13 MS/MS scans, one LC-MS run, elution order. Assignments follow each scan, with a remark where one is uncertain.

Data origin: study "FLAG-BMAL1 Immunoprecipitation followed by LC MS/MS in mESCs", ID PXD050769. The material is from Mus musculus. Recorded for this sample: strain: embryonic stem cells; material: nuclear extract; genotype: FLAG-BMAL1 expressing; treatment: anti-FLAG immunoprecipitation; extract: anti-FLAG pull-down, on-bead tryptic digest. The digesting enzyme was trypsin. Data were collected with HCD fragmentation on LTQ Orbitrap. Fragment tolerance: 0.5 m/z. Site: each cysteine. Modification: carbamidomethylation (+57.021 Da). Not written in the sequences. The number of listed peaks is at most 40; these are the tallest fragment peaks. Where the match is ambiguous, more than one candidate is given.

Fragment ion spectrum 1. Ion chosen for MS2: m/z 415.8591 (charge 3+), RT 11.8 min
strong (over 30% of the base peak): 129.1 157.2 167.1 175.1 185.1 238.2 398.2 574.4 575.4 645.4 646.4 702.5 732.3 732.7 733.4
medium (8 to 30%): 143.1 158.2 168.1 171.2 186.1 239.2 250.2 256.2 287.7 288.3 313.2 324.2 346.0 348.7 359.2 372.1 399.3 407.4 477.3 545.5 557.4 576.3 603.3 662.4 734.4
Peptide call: KQ[Deamidated]GGSPDEPDSK
Posterior probability: 30%
Peak identities: y1-18 129.1; y3^2 175.1; y5^2 288.3; y6^2 346.0; b4 372.1

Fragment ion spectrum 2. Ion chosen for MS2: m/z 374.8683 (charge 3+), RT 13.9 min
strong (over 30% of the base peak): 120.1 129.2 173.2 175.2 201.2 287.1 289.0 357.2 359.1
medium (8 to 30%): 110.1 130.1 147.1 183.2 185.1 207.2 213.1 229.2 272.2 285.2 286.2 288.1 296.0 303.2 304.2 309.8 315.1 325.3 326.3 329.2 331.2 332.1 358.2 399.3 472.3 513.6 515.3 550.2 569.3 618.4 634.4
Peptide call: PDILDHERK
Posterior probability: 99%
Peak identities: imm. H 110.1; y1-18 129.2; y1 147.1; a2 185.1; b2 213.1; y4^2 or y2-18 285.2; y2 303.2; b3 or b8^3 326.3; y6^2 399.3; y8^2 513.6; y4 569.3

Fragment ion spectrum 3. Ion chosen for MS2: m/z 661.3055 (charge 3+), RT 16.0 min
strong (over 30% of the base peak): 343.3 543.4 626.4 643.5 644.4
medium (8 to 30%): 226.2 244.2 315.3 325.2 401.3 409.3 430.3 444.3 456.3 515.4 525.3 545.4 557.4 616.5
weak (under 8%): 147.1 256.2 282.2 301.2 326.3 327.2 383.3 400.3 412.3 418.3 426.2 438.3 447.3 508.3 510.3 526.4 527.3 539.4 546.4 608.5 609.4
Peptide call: unknown

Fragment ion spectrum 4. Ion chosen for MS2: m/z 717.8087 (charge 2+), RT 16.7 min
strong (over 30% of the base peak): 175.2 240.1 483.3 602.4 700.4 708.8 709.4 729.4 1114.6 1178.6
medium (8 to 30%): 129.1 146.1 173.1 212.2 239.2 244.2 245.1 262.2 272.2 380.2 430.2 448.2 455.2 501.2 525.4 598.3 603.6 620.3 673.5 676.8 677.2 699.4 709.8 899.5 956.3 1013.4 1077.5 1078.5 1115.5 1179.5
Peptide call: QQTGGSM[Oxidation]MDGPGPR
Posterior probability: 90%
Alternatives: QQTGGSMM[Oxidation]DGPGPR (5%)
Too few site-determining ions to place the modification firmly.
Peak identities under the best match: y1 175.2; b2-18 239.2; b2-17 240.1; y2 272.2; b5-17 455.2; y5 483.3; y6 598.3; precursor-18^2 708.8; y7 729.4; y11 1077.5; y11 M+1 1078.5; y12 1178.6; y12 M+1 1179.5

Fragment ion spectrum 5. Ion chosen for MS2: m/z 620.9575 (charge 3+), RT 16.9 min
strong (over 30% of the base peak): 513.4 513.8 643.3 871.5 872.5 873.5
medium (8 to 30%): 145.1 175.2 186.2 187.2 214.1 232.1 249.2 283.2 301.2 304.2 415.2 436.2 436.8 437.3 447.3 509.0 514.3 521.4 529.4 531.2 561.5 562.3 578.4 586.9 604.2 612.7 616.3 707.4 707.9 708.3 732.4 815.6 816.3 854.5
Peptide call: SGSSQELDGKPSASPQ[Deamidated]ER
Posterior probability: 25%
Alternatives: SGSSQ[Deamidated]ELDGKPSASPQER (20%)
Too few site-determining ions to place the modification firmly.
Peak identities under the best match: b2 145.1; y1 175.2; b3-18 214.1; b3 232.1; b4-18 301.2; y2 304.2; y3-18 415.2; y8^2 436.8; b5 447.3; y10^2 529.4; y11^2 586.9; y12^2 643.3; y13^2 707.9; y15^2 815.6; y8 872.5; y8 M+1 873.5

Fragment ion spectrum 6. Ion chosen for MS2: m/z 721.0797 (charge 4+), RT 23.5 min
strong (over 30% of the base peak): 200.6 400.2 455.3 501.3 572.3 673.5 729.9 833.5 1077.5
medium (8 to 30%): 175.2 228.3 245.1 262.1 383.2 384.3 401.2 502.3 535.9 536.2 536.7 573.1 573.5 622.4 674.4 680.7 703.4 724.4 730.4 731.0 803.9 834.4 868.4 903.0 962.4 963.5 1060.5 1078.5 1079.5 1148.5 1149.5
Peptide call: VKSGT[Phospho]PPRPGSVTNM[Oxidation]QADECTATPQR
Posterior probability: 45%
Alternatives: VKS[Phospho]GTPPRPGSVTNM[Oxidation]QADECTATPQR (30%); VKSGTPPRPGS[Phospho]VTNM[Oxidation]QADECTATPQR (10%)
Too few site-determining ions to place the modification firmly.
Peak identities under the best match: y1 175.2; y3^2 200.6; b2 228.3; y3-17 383.2; y3 400.2; y3 M+1 401.2; b5-98 455.3; y4 501.3; y4 M+1 502.3; b5-17 or b15^3 536.2; y5 572.3; y5 M+1 573.1; b12^2 or a6 622.4; y6 673.5; y6 M+1 674.4; b14^2 729.9; y7 833.5; y7 M+1 834.4; b17^2 903.0; y8 962.4; y8 M+1 963.5; y9-17 1060.5; y9 1077.5; y9 M+1 1078.5; y10 1148.5; y10 M+1 1149.5

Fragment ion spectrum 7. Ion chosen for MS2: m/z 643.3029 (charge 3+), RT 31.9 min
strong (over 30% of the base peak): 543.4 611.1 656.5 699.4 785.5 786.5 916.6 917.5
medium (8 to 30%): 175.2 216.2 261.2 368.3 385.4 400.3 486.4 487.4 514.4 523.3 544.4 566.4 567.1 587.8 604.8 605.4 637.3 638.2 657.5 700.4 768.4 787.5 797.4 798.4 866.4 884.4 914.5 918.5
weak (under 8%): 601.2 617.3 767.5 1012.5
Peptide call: SRSSS[Phospho]PDSKMELGTPLR
Posterior probability: 55%
Alternatives: SRS[Phospho]SSPDSKMELGTPLR (20%); SRSS[Phospho]SPDSKMELGTPLR (15%); S[Phospho]RSSSPDSKMELGTPLR (10%)
Too few site-determining ions to place the modification firmly.
Peak identities under the best match: y1 175.2; a2 216.2; y3-17 368.3; y3 385.4; b4-18 400.3; y4 486.4; b5-98 487.4; b10-98^2 or y9^2 523.3; y5 543.4; y5 M+1 544.4; y10^2 566.4; b11-98^2 587.8; precursor-98^3 611.1; y6 656.5; y6 M+1 657.5; b7-98 699.4; b7-98 M+1 700.4; y7-18 767.5; y7-17 768.4; y7 785.5; y7 M+1 786.5; b7 797.4; b7 M+1 798.4; b8-18 866.4; b8 884.4; b9-98 914.5; y8 916.6; y8 M+1 917.5; b9 1012.5

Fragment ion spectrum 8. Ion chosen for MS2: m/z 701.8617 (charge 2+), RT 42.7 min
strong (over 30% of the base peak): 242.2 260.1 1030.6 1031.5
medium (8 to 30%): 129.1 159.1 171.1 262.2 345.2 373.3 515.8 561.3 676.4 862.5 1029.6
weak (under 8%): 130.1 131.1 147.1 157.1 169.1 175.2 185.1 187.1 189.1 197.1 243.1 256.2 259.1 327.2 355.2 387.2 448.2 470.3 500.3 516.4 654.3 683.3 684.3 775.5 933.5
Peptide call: TSAIPASVN[Deamidated]LADSR
Posterior probability: 99%
Peak identities: y1-18 157.1; b2-18 171.1; y1 175.2; b2 189.1; b3-18 242.2; b3 260.1; y2 262.2; a4 345.2; b4-18 355.2; b4 373.3; y4 448.2; b5 470.3; y10^2 515.8; y5 561.3; y6 676.4; y7 775.5; y8 862.5; y9 933.5; y10 1030.6; y10 M+1 1031.5

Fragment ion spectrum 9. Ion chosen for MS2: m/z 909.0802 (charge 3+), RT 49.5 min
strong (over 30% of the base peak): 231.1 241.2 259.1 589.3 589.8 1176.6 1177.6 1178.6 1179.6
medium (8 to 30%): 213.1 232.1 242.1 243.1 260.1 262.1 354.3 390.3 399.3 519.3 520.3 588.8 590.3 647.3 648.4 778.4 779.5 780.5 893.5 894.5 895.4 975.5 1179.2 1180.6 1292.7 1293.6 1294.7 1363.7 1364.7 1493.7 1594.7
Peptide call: EELN[Deamidated]GSFLNQTEADPSVDMKEQSR
Posterior probability: 50%
Alternatives: EELNGSFLNQTEADPSVDMKEQ[Deamidated]SR (25%); EELNGSFLN[Deamidated]QTEADPSVDMKEQSR (5%)
Too few site-determining ions to place the modification firmly.
Peak identities under the best match: a2 231.1; b2-18 241.2; b2 259.1; y2 262.1; b3-18 354.3; y3 390.3; y4 519.3; y10^2 588.8; y5 647.3; y6 778.4; y7 893.5; y8-17 975.5; y10 1176.6; y21^2 1177.6; b12 1363.7

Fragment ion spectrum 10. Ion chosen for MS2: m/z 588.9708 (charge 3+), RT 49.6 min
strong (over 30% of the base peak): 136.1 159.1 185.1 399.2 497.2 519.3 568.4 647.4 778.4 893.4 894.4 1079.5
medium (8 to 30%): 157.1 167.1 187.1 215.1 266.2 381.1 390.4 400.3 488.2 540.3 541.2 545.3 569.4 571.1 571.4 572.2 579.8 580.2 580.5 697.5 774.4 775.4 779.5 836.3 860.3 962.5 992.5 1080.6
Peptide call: VKN[Deamidated]GLNFMYEAPPGVK
Posterior probability: 45%
Alternatives: VKNGLN[Deamidated]FMYEAPPGVK (30%)
Too few site-determining ions to place the modification firmly.
Peak identities under the best match: imm. Y 136.1; y5 497.2; y6 568.4; y6 M+1 569.4; y7 697.5; b7 774.4; y8 860.3

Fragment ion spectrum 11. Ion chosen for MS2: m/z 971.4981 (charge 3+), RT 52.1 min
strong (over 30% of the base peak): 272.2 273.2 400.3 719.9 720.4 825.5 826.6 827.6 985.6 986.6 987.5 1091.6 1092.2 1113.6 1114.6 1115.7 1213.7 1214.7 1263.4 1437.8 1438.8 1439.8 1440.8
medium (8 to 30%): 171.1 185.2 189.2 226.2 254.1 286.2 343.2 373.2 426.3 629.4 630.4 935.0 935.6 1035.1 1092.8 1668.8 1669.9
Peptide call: TSTTNGGILTVSIDNPGAVQCPVTQ[Deamidated]KPR
Posterior probability: 35%
Alternatives: TSTTNGGILTVSIDNPGAVQ[Deamidated]CPVTQKPR (30%); TSTTN[Deamidated]GGILTVSIDNPGAVQCPVTQKPR (10%); TSTTNGGILTVSIDN[Deamidated]PGAVQCPVTQKPR (10%)
Too few site-determining ions to place the modification firmly.
Peak identities under the best match: b2-18 171.1; b2 189.2; y2-18 254.1; y2 272.2; b4-18 373.2; y3 400.3; y5 630.4; y13^2 719.9; y7 826.6; y7 M+1 827.6; y8 986.6; y9 1114.6; y9 M+1 1115.7; y10 1213.7; y10 M+1 1214.7; y13 1438.8

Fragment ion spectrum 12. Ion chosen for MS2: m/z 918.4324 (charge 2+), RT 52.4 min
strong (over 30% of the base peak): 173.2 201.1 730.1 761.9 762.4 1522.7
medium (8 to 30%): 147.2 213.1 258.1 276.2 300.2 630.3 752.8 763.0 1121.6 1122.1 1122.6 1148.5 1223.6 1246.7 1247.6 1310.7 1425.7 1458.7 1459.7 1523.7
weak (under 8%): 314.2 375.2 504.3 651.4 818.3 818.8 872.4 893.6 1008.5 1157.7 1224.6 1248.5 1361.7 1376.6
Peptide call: SLLPN[Deamidated]SSQDELM[Oxidation]EVEK
Posterior probability: 95%
Peak identities: y1 147.2; a2 173.2; b2 201.1; y2-18 258.1; y2 276.2; b3 314.2; y3 375.2; y4 504.3; y5 651.4; y13-18^2 752.8; y13^2 761.9; y14^2 818.3; y7 893.6; y8 1008.5; a11 1157.7; y10 1223.6; y10 M+1 1224.6; y11 1310.7; y12 1425.7; y13 1522.7; y13 M+1 1523.7

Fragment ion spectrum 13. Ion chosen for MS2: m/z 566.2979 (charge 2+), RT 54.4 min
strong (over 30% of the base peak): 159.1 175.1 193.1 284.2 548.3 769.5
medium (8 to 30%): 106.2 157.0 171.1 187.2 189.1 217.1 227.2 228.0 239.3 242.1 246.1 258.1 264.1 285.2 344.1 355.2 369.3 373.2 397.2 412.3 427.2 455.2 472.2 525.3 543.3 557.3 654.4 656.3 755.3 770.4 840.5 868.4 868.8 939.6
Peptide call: LGLIQEDVASS
Posterior probability: 99%
Peak identities: y1 106.2; b2 171.1; y2-18 175.1; y2 193.1; y3-18 246.1; y3 264.1; b3 284.2; a4 369.3; b4 397.2; b5 525.3; precursor-18^2 557.3; b6 654.4; b7 769.5; b7 M+1 770.4; b8 868.4; b9 939.6